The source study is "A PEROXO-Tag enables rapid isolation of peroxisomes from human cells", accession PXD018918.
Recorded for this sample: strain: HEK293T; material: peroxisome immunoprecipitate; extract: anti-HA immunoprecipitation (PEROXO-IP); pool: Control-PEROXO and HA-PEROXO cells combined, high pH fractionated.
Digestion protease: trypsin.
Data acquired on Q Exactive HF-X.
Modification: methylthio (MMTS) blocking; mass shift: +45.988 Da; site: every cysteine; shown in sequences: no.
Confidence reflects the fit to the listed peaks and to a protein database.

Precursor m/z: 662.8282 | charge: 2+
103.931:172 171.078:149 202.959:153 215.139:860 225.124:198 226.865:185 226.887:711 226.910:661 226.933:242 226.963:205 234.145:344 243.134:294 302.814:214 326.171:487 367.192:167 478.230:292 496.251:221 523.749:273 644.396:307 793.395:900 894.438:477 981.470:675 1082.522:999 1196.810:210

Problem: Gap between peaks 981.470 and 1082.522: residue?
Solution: Here the gap is 101.052, a match for threonine (T) with its residue mass of 101.048.

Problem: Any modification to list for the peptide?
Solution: No modifications to list.

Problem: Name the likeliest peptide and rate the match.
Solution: ELTSTCSPIISK
How sure: almost certain
Not ruled out: none

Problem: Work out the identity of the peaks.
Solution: [(234.145, "y(2)"), (644.396, "y(6)"), (793.395, "y(7)"), (894.438, "y(8)"), (981.470, "y(9)"), (1082.522, "y(10)"), (243.134, "b(2)"), (225.124, "b(2)-H2O"), (326.171, "b(3)-H2O"), (215.139, "a(2)")]